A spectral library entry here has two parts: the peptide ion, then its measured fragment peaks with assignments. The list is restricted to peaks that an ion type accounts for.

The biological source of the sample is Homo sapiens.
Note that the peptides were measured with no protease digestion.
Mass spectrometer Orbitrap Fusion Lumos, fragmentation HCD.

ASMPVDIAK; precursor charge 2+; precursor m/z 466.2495
129.102 9 y1-H2O
130.086 2 y1-NH3
131.082 7 a2
147.113 5 y1
159.076 8 b2
169.134 6 internal-PV-CO
197.128 5 internal-PV
201.125 3 y2-NH3
218.150 4 y2
272.106 7 b3-H2O
312.154 18 internal-PVD
321.694 27 y6++
331.234 6 y3
387.214 4 y7++
425.239 11 internal-PVDI
443.195 3 internal-MPVD
446.261 12 y4
496.276 9 internal-PVDIA
545.329 8 y5
642.382 100 y6
773.417 12 y7
860.454 5 y8
How sure: confident

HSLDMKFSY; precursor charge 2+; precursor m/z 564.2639
110.071 100 immonium H
120.081 39 immonium F
136.076 35 immonium Y
182.081 27 y1
197.103 6 a2
207.113 7 internal-FS-CO
225.098 32 b2
235.107 15 internal-FS
251.103 14 y2-H2O
269.113 42 y2
316.149 12 internal-SLD
338.182 7 b3
407.210 6 internal-MKF
421.205 24 b7-H2O++
430.211 15 b7++
453.209 19 b4
464.721 10 b8-H2O++
473.725 20 b8++
544.276 8 y4
555.258 38 precursor-H2O++
584.250 23 b5
675.318 8 y5
712.345 25 b6
841.401 16 b7-H2O
859.413 10 b7
903.431 11 y7
How sure: confident

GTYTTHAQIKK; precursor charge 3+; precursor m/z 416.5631
110.071 25 immonium H
129.102 100 y1-H2O
130.086 21 y1-NH3
131.082 49 a2
136.076 86 immonium Y
141.066 11 b2-H2O
147.113 38 y1
159.076 24 b2
237.123 34 internal-TY-CO
239.114 12 internal-TH
242.186 10 internal-IK
257.197 7 y2-H2O
265.118 12 internal-TY
275.207 15 y2
313.186 8 internal-AQI
322.148 7 b6-H2O++
362.727 30 y6++
413.251 37 y7++
438.212 7 internal-THAQ
450.246 11 internal-HAQI
463.775 52 y8++
516.350 11 y4
536.302 7 y9-H2O++
545.306 28 y9++
545.807 28 y9++ iso1
587.386 33 y5
724.448 26 y6
825.496 23 y7
How sure: confident

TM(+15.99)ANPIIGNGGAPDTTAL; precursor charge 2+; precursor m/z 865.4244
145.097 8 internal-TA-CO
155.081 11 internal-TA-H2O
173.092 12 internal-TA
183.149 12 internal-PI-CO
185.092 10 b2-CH4SO
203.139 14 y2
211.144 9 internal-PI
213.087 22 internal-PD
219.080 7 internal-M(+15.99)A
249.090 38 b2
256.129 9 b3-CH4SO
296.124 31 internal-PDT-H2O
314.134 33 internal-PDT
320.127 22 b3
325.186 7 internal-NPI
415.182 17 internal-PDTT
434.170 66 b4
486.221 27 internal-PDTTA
514.197 10 b5-NH3
531.224 15 b5
599.306 22 y6-H2O
616.314 14 a6
617.314 100 y6
626.299 8 b6-H2O
627.282 15 b6-NH3
644.307 40 b6
688.351 13 y7
693.395 8 b7-CH4SO
729.394 7 a7
739.381 10 b7-H2O
740.367 12 b7-NH3
757.391 47 b7
973.459 19 y11
1049.531 10 b12-CH4SO
1086.544 12 y12
1095.532 10 b12-H2O
1096.512 21 b12-NH3
1113.538 27 b12
How sure: confident